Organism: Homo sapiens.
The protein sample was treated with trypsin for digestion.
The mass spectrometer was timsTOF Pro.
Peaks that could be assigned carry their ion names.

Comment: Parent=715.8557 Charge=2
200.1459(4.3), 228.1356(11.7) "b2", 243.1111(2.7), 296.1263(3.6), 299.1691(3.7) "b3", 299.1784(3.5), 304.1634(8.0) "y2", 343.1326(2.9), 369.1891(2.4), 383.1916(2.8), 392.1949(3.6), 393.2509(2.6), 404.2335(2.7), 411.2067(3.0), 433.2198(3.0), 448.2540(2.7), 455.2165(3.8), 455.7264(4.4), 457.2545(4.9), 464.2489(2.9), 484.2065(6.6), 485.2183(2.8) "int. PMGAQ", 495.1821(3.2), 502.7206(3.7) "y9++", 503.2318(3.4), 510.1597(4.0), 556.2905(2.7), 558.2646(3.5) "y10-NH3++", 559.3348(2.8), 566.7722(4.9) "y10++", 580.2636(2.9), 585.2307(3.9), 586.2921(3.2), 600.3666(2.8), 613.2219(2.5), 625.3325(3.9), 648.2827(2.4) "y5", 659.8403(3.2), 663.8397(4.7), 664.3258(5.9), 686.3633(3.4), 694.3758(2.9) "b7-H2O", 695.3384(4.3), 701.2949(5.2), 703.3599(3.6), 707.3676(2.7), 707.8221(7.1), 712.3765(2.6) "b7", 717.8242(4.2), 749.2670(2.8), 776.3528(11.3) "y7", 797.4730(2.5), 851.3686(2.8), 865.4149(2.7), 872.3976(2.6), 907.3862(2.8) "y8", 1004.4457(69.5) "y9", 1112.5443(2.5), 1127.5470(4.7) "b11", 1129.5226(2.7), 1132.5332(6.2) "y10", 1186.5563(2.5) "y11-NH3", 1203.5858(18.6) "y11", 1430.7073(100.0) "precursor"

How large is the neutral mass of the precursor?
The value is 1429.697 Da, the product of (m/z − 1.00728) and 2.

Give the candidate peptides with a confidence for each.
* NLAKPMGAQTDER, very strong

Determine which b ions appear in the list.
b2, b3, b7 and b11.

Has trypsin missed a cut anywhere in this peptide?
The peptide contains none.